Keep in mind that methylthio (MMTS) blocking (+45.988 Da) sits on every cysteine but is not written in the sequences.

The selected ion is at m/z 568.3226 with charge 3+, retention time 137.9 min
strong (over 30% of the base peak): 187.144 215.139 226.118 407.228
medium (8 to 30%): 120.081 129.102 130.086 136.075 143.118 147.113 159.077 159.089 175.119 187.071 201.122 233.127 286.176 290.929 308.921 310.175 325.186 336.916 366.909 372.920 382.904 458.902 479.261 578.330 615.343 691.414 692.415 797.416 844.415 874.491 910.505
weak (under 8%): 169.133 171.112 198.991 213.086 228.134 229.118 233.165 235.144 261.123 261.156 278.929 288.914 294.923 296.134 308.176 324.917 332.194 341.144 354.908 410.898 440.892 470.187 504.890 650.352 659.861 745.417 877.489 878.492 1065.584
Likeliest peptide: TLAVLGTHLFGSVPYK [near certain]
Modified residues: none
Monoisotopic mass: 1701.9454 Da
Precursor mass error: +0.3 ppm
Share of listed intensity explained: 40%
Bond coverage: 9 of 15
Taxon: Saccharomyces cerevisiae
Precursor neutral mass: 1701.946 Da
Stretches of unproven order: T1-L2, L5-H8, G11-V13
Peak labels:
120.081: imm F
129.102: y1-H2O
130.086: y1-NH3
136.075: imm Y
147.113: y1
187.144: a2
215.139: b2
286.176: b3
296.134: GTH internal
310.175: y2
407.228: y3
650.352: y6
659.861: y12(2+)
797.416: y7
910.505: y8

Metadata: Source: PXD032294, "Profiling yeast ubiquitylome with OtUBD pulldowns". The analysed material came from Saccharomyces cerevisiae. Sample conditions: material: whole cell lysate, affinity pulldown eluate; medium: YPD; time: mid-exponential phase. Proteins were digested with trypsin. Instrument | Q Exactive.